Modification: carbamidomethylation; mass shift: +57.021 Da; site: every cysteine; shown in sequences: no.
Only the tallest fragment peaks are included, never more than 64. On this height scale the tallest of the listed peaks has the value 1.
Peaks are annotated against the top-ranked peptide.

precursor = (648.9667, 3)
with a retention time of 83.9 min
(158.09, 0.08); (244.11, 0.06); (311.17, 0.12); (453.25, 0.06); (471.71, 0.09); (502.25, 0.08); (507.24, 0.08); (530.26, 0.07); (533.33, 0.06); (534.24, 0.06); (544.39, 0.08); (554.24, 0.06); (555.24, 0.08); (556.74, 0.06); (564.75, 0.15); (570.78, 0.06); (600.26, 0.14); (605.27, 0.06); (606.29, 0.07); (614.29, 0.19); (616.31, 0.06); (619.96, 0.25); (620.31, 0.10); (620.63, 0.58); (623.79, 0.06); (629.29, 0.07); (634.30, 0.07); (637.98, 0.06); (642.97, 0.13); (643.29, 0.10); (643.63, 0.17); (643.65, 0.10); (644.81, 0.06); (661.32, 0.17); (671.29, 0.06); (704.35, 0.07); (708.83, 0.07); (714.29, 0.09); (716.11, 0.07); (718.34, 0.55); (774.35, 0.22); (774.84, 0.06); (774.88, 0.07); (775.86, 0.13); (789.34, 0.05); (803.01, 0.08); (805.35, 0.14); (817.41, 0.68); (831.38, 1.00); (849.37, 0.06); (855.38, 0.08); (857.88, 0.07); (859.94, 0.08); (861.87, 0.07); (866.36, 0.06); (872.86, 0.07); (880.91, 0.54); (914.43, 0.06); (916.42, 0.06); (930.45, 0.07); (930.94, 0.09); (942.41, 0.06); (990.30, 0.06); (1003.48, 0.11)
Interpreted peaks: 831.38 y12 2+, 817.41 y6, 718.34 y5, 880.91 y13 2+, 619.96 y14 3+, 614.29 b10 2+, 643.63 parent-NH3 3+ isotope, 661.32 y4, 564.75 b9 2+, 805.35 b7, 642.97 parent-H2O 3+, 1003.48 y7, 643.29 parent-NH3 3+, 471.71 b8 2+, 502.25 y7 2+, 942.41 b8, 605.27 b10-H2O 2+, 570.78 y8 2+
Assignment: SPVS(fo)MFQHWVGWNWR
Confidence: very likely
Close rivals: none
Mods: formylation on S4
Formula: C92H121N25O21S
Calculated monoisotopic mass: 1943.8890 Da
Intensity explained: 53%
Cleavages seen: 8 of 14
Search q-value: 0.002
Order not shown by the fragments: S4-Q7, W12-R15

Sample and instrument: Organism(s): Adineta vaga. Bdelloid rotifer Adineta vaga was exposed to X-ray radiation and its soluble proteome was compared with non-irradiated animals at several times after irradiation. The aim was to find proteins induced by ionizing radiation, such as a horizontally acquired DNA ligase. The enzyme used for digestion was trypsin. Recorded on timsTOF Pro.